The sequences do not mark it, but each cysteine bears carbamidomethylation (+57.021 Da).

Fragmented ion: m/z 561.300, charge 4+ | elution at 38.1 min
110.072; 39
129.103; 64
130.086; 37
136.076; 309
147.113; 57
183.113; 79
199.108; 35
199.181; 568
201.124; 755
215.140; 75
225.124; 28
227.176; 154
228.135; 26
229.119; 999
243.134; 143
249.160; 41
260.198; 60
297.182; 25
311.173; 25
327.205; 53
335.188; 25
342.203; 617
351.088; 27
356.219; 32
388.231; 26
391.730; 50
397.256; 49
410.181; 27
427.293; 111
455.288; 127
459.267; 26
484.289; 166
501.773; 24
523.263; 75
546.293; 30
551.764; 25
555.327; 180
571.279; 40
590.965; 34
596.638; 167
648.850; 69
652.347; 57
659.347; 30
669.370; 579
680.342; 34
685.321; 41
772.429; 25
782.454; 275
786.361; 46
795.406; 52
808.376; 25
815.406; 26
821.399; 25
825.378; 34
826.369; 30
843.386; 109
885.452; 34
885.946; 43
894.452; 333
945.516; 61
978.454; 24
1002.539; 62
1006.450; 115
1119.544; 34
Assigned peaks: 147.11: y1 +K | 260.20: y2 +I | 397.26: y3 +H | 484.29: y4 +S | 555.33: y5 +A | 669.37: y6 +N | 335.19: y6^2 | 782.45: y7 +I | 391.73: y7^2 | 945.52: y8 +Y | 1002.54: y9 +G | 501.77: y9^2 | 795.41: y14^2 | 894.45: y16^2 +PT | 596.64: y16^3 | 229.12: b2 +VE | 342.20: b3 +L | 455.29: b4 +I | 129.10: y1-18 | 130.09: y1-17 | 652.35: y6-17 | 885.45: y16-18^2 | 885.95: y16-17^2 | 201.12: a2 | 427.29: a4 | 199.11: int(PT) | 199.18: int(LI-28) | 215.14: int(EL-28) | 225.12: int(EL-18) | 227.18: int(LI) | 228.14: int(IN) | 243.13: int(EL) | 327.21: int(PTK) | 356.22: int(ELI) | 410.18: int(NASH) | 685.32: int(PTKEN[Deamidated]N) | 110.07: imm(H) | 136.08: imm(Y)
Candidates:
- VELIPTKEN[Deamidated]NTGYINASHIK (50%)
- VELIPTKENN[Deamidated]TGYINASHIK (45%)
Taxon: Homo sapiens
Precursor neutral mass: 2241.171 Da

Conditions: The sample was obtained from Homo sapiens. The peptides come from proteins digested with trypsin. Dissociation method: HCD.